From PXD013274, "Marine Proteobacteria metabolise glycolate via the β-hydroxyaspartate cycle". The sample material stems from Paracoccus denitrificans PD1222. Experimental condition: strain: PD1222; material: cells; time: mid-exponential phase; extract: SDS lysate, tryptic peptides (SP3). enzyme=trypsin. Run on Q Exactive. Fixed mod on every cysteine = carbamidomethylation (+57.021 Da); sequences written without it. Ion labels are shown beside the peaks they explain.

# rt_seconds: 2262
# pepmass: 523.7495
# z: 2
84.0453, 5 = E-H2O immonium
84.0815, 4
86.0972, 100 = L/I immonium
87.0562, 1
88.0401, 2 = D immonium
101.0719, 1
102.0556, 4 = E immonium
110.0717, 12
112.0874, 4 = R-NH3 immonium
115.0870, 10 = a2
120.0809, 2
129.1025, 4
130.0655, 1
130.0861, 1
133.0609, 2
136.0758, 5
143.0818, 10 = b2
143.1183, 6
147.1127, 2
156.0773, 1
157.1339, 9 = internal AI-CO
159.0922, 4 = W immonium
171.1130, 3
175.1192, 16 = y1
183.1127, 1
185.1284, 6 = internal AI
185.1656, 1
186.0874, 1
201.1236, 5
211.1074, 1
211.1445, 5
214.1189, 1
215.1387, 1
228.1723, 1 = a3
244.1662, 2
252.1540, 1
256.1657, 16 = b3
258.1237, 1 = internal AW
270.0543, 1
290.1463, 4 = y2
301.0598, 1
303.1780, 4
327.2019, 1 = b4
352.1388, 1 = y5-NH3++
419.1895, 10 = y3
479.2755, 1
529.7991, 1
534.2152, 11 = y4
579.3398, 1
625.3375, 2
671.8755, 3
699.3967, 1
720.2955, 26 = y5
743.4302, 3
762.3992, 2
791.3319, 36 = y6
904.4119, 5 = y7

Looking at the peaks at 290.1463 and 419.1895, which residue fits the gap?
Difference 129.0432, in line with glutamate (E) (residue mass 129.0426).

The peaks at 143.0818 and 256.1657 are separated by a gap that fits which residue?
A residue mass of 113.0841, that of leucine or isoleucine (L/I), matches the observed gap of 113.0839.

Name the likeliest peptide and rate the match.
AAIAWDEDR (0.99)

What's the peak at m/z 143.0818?
Peak at m/z 143.0818, assigned b2: the first 2 residues (AA), charge 1+.

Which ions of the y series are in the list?
y1, y2, y3, y4, y5, y6 and y7.